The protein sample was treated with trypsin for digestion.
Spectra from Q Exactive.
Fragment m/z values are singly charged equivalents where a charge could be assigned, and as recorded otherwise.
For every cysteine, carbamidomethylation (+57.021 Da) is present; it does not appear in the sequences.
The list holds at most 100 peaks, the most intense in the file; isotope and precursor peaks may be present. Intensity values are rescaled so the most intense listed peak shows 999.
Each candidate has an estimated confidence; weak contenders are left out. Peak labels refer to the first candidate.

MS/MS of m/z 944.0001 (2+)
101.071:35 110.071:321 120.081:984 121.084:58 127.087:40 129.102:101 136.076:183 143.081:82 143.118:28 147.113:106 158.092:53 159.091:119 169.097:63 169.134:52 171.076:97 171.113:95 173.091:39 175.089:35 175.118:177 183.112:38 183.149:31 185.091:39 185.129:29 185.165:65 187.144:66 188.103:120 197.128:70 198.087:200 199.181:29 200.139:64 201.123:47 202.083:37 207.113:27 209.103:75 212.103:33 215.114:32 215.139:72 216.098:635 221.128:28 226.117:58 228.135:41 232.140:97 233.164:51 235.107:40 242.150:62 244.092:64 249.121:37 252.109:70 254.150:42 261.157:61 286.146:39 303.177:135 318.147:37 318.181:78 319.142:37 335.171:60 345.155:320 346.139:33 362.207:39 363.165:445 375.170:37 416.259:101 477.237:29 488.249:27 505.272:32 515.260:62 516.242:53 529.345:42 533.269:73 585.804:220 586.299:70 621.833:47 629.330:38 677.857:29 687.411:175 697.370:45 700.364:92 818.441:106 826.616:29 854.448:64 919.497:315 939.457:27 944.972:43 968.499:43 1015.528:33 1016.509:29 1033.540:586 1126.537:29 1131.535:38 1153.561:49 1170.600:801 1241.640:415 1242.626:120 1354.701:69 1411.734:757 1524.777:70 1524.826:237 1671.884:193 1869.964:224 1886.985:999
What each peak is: y(1) at 175.118, y(2) at 232.140, y(3) at 303.177, y(4) at 416.259, y(5) at 529.345, y(7) at 687.411, y(8) at 818.441, y(9) at 919.497, y(10) at 1033.540, y(11) at 1170.600, y(11)(2+) at 585.804, y(12) at 1241.640, y(13) at 1354.701, y(13)(2+) at 677.857, y(14) at 1411.734, y(15) at 1524.826, y(16) at 1671.884, b(2) at 216.098, b(3) at 363.165, b(5) at 533.269, b(8) at 854.448, b(9) at 968.499, y(1)-NH3 at 158.092, y(2)-NH3 at 215.114, y(3)-NH3 at 286.146, y(10)-H2O at 1015.528, y(10)-NH3 at 1016.509, y(11)-NH3 at 1153.561, y(14)-H2O(2+) at 697.370, b(2)-H2O at 198.087, b(3)-H2O at 345.155, b(3)-NH3 at 346.139, b(5)-H2O at 515.260, b(5)-NH3 at 516.242, b(6)-NH3 at 629.330, b(7)-NH3 at 700.364, a(2) at 188.103, a(3) at 335.171, a(5) at 505.272, parent at 1886.985, int. IG-CO at 143.118, int. IG at 171.113, int. LA at 185.129, int. TL-CO at 187.144, int. TL-H2O at 197.128, int. AH at 209.103, int. TL at 215.139, int. TF-CO at 221.128, int. FI-CO at 233.164, int. GLA at 242.150, int. TF at 249.121, int. HN at 252.109, int. FI at 261.157, int. FIG at 318.181, int. TFI at 362.207, Imm-H at 110.071, Imm-F at 120.081, Imm-F iso1 at 121.084
First choice: NTFIGLAHNTMGTLLAGR, probability 99%
Theoretical neutral mass: 1885.9833 Da | Mass error: +1.3 ppm | Intensity explained: 81% | Bonds covered: 15 of 17 | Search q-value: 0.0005 | Observed mass: 1885.986 Da